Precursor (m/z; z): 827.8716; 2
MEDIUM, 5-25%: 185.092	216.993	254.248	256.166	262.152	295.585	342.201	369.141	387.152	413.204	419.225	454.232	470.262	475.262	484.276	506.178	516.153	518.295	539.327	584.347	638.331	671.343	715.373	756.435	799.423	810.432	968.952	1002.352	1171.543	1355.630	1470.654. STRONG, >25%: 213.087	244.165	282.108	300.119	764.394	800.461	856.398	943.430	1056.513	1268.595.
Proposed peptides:
* SPDSPDLSSMYVNSR, almost certain, 99%
Modifications: none
Monoisotopic mass: 1653.7305 Da
Share of listed intensity explained: 56%
Cleavages seen: 10 of 14
Neutral mass: 1653.729 Da
Fragment annotation:
mz,ion
1268.595,y11
943.430,y8
300.119,b3
1056.513,y9
213.087,internal PD
282.108,b3-H2O
856.398,y7
1171.543,y10
1470.654,y13
1355.630,y12
185.092,b2
387.152,b4
638.331,y5
475.262,y4
369.141,b4-H2O
262.152,y2
413.204,internal SPDL

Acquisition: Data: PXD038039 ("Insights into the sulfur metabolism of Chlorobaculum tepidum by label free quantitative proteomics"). Species: Chlorobaculum tepidum TLS. Experimental condition: material: whole cell lysate; time: 40 hours post incubation. The proteins had been digested by trypsin. Ion dissociation was performed by HCD.